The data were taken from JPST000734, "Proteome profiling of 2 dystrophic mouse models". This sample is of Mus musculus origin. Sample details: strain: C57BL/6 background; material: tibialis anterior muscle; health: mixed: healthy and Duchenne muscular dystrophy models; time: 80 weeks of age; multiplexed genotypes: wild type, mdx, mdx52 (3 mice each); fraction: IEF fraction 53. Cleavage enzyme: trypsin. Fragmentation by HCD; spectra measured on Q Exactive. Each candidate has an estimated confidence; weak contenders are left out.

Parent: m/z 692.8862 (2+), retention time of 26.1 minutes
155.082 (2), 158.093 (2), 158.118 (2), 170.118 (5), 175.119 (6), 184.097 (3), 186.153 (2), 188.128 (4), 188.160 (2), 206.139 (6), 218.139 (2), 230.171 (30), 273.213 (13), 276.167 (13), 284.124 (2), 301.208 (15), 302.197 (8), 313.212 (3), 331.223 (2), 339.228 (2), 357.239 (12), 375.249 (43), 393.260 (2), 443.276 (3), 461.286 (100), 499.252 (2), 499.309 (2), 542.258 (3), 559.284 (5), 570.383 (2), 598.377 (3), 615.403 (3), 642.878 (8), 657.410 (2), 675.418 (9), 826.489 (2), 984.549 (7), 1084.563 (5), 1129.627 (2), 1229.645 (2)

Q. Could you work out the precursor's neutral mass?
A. Computed: 1383.758 Da. Method: (m/z − 1.00728) × 2.

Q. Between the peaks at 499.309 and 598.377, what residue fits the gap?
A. The two peaks differ by 99.068; this matches valine (V), residue mass 99.068.

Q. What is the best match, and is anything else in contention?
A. [TMT6plex]-APTVK[Succinyl]PGETR
Estimated confidence: 90%

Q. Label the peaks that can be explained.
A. [(230.17, "whole tag"), (301.21, "b1"), (273.21, "a1"), (276.17, "y2"), (175.12, "y1"), (559.28, "y5"), (1084.56, "y9"), (598.38, "b4"), (542.26, "y5-NH3"), (826.49, "b5"), (499.31, "b3"), (570.38, "a4"), (284.12, "int(PGE)"), (158.09, "y1-NH3")]